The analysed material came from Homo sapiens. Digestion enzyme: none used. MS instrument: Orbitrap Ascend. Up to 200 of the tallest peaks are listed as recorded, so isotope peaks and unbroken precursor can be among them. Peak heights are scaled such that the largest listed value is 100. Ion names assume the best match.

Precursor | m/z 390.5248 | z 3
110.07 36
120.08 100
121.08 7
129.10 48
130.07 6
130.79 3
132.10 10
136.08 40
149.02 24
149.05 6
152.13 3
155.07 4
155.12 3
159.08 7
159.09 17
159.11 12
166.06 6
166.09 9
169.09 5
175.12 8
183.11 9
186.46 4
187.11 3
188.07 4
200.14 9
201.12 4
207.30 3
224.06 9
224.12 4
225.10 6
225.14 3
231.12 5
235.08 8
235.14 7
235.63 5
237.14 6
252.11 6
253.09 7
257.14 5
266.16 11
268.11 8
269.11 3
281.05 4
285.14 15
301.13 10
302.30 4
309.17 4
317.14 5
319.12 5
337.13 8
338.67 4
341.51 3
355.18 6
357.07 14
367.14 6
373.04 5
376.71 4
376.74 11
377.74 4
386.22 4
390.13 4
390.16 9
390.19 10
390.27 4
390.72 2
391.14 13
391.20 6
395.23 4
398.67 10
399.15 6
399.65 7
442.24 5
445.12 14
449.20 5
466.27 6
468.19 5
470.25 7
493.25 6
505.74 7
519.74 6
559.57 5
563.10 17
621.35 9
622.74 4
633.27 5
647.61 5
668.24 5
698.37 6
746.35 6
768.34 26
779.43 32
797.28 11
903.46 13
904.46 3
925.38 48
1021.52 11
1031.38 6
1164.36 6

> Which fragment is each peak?
132.10 y1 +I
266.16 b2 +KH
633.27 b5 +DDH
317.14 b5²⁺
398.67 b6²⁺ +Y
925.38 b7 +E
519.74 b8²⁺ +L
110.07 Imm-H
136.08 Imm-Y

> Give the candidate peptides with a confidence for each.
KHDDHYELI - confident

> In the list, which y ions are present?
y1.

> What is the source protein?
Transcriptional regulator Kaiso (ZBTB33, Q86T24), residues 479 to 487.

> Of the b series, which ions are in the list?
b2, b5, b6, b7 and b8.

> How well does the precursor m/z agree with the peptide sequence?
Error +1.1 ppm vs. calculated m/z 390.5244.